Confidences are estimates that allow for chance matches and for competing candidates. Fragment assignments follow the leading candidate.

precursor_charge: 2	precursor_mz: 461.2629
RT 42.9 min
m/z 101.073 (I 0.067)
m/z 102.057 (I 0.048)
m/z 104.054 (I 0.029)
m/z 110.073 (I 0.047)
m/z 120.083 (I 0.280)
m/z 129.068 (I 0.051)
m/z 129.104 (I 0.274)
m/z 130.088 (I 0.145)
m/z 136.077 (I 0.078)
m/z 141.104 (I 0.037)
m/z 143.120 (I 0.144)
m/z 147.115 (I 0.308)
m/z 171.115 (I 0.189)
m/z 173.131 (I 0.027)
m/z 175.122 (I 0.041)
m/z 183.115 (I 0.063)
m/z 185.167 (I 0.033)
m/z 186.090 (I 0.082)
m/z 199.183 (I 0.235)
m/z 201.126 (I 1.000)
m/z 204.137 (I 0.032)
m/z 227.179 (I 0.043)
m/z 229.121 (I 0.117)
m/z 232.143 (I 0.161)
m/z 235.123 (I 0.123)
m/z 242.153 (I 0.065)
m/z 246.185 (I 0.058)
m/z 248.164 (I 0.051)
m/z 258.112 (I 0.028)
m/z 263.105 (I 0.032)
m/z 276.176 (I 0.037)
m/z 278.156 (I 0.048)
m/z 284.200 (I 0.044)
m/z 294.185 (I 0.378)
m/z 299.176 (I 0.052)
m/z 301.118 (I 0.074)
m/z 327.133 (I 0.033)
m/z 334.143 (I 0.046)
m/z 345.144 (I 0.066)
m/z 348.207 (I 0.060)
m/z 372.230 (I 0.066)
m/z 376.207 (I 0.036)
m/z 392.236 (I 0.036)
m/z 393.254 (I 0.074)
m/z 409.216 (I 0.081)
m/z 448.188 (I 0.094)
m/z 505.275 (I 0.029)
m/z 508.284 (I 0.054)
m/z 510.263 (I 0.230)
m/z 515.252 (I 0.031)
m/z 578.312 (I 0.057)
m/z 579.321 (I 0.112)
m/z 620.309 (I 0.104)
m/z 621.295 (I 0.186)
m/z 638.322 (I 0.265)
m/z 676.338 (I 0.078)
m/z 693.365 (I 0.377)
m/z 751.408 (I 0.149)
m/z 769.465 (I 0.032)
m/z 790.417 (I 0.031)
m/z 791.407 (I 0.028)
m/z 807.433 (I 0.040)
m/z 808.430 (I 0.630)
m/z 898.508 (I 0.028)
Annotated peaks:
  808.430 y7
  294.185 y2
  147.115 y1
  120.083 immonium F
  129.104 y1-H2O
  638.322 y5
  510.263 y4
  171.115 b2
  621.295 y5-NH3
  751.408 y6
  130.088 y1-NH3
  143.120 a2
  620.309 y5-H2O
  409.216 y3
  101.073 immonium Q
  345.144 int. QTD
  242.153 int. IQ
  299.176 int. GIQ
  284.200 b3
  276.176 y2-H2O
  376.207 y6++
  327.133 int. QTD-H2O
  263.105 int. DF
  790.417 y7-H2O
  791.407 y7-NH3
Matches:
1. LGIQTDFK [very high]
Modified residues: none
Precursor mass error: +15.7 ppm
Explained intensity: 51%
From protein: Uncharacterized protein (C122C_1230, A0A9Q3XTX5)
Protein's organism: Leuconostoc gasicomitatum
Neutral mass: 920.511 Da
Order taken from the database: none

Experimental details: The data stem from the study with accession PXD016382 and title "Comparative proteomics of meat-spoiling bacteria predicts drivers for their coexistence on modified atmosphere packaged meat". Conditions of this sample: material: bacterial cells; medium: meat simulation medium; time: exponential growth phase. The peptides come from proteins digested with trypsin. The measurements used Q Exactive HF-X as the mass spectrometer and HCD for fragmentation.